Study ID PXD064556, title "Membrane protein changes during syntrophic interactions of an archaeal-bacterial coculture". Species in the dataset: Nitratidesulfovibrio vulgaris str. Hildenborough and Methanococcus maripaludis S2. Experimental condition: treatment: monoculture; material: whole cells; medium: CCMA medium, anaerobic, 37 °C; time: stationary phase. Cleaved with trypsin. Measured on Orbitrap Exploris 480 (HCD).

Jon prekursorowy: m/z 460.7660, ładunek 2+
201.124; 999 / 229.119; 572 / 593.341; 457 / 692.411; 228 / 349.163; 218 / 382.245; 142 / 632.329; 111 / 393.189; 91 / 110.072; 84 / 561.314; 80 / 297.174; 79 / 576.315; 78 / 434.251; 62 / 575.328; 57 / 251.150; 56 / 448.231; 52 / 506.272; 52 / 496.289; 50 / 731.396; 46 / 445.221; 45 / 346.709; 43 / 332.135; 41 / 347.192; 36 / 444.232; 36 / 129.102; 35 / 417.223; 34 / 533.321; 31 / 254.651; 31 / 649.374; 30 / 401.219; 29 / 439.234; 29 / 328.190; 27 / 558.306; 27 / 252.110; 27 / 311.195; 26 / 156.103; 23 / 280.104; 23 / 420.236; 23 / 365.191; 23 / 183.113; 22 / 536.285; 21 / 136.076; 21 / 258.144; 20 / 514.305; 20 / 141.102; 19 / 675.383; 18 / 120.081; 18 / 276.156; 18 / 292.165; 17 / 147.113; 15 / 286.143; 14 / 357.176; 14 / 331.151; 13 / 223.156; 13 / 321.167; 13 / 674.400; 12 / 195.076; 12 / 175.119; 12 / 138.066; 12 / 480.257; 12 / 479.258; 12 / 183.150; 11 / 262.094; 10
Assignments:
m/z 201.124: a_2
m/z 229.119: b_2
m/z 593.341: y_5
m/z 692.411: y_6
m/z 349.163: internal PNH
m/z 382.245: y_3
m/z 110.072: immonium H
m/z 297.174: y_5^2+
m/z 576.315: y_5-NH3
m/z 251.150: internal HL
m/z 448.231: internal VPNH
m/z 496.289: y_4
m/z 346.709: y_6^2+
m/z 328.190: b_3
m/z 252.110: internal NH
m/z 365.191: internal NHL
m/z 675.383: y_6-NH3
m/z 223.156: internal HL-CO
m/z 479.258: y_4-NH3
Leading candidate: DIVPNHLL, probability 95%
Mods: none | Bonds covered: 4 of 7 | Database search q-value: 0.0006 | From protein: Diaminopimelate decarboxylase (lysA, Q6LXZ3) | Residues: 429-436 | Neutral mass: 919.517 Da
Probably co-isolated: YKFPIVGDIAEK [z=3] - y_1 147.113, y_2 276.156, b_2 292.165, y_3 347.192, b_3 439.234, b_4 536.285, y_6 632.329, b_5 649.374, y_7 731.396